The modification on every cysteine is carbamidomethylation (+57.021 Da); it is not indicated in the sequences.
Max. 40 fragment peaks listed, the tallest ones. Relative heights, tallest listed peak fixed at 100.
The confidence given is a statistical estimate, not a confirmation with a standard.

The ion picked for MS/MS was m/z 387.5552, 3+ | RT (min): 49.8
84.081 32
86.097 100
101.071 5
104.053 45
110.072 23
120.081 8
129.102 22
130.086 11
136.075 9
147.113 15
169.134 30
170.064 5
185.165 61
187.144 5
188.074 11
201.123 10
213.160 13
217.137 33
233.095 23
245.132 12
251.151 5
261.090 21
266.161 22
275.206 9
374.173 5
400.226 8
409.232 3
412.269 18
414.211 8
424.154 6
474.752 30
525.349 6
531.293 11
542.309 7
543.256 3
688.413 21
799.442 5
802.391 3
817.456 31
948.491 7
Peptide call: VLMEYIHKK
Assignment confidence: confident, 99%
Alternative assignments: -
Modifications: none
Formula: C54H89N13O13S
Calculated mass: 1159.6424 Da
Mass error: +1.2 ppm
Intensity explained: 89%
Bonds covered: 8 of 8
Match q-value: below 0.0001
Observed mass: 1159.644 Da
Residues the ladder does not order: none
Fragment ions:
84.081 32 imm K-NH3
86.097 100 imm L/I
101.071 5 ?
104.053 45 imm M
110.072 23 imm H
120.081 8 ?
129.102 22 y1-H2O
130.086 11 y1-NH3
136.075 9 imm Y
147.113 15 y1
169.134 30 ?
170.064 5 ?
185.165 61 a2
187.144 5 ?
188.074 11 ?
201.123 10 ?
213.160 13 b2
217.137 33 internal LM-CO
233.095 23 internal ME-CO
245.132 12 internal LM
251.151 5 internal IH
261.090 21 internal ME
266.161 22 internal HK
275.206 9 y2
374.173 5 internal LME
400.226 8 y6-H2O^2
409.232 3 y6^2
412.269 18 y3
414.211 8 internal YIH
424.154 6 internal MEY
474.752 30 y7^2
525.349 6 y4
531.293 11 y8^2
542.309 7 internal YIHK
543.256 3 internal EYIH
688.413 21 y5
799.442 5 y6-H2O
802.391 3 ?
817.456 31 y6
948.491 7 y7

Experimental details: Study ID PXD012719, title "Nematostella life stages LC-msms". Organism of origin: Nematostella vectensis. The proteins had been digested by trypsin. Instrument: Q Exactive (fragmentation by HCD).